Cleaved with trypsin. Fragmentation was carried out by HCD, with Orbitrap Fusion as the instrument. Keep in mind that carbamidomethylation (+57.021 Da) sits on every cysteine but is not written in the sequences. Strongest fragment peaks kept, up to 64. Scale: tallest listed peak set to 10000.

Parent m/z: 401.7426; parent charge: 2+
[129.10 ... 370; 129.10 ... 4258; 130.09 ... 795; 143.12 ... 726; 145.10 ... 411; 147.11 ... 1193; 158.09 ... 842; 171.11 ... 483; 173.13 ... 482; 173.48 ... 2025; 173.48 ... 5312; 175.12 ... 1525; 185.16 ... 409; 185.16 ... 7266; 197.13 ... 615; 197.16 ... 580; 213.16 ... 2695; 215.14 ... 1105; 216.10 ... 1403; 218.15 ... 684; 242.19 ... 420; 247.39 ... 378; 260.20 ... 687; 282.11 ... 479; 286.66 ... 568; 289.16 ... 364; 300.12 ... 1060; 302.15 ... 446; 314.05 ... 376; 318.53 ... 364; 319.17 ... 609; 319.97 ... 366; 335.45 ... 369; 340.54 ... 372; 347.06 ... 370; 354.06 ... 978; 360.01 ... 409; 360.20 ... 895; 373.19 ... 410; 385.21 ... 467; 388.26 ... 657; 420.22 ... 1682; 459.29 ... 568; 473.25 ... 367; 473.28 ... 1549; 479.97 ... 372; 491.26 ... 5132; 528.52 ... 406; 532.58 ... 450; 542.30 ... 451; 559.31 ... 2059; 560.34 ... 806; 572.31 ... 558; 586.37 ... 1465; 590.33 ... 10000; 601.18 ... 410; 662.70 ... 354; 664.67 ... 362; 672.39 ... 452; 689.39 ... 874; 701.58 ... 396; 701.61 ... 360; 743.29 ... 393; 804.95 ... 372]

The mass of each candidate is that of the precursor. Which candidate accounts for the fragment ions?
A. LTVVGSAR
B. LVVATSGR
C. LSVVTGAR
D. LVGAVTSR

Final answer: B, LVVATSGR.

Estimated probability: 99%
Peak identities:
ion	m/z
int(VA-CO)	143.12
y1-NH3	158.09
int(VA)	171.11
y1	175.12
a2	185.16
b2	213.16
y6-H2O++	286.66
y3-NH3	302.15
y3	319.17
y4	420.22
y5-H2O	473.25
y5	491.26
y6-H2O	572.31
y6	590.33
y7	689.39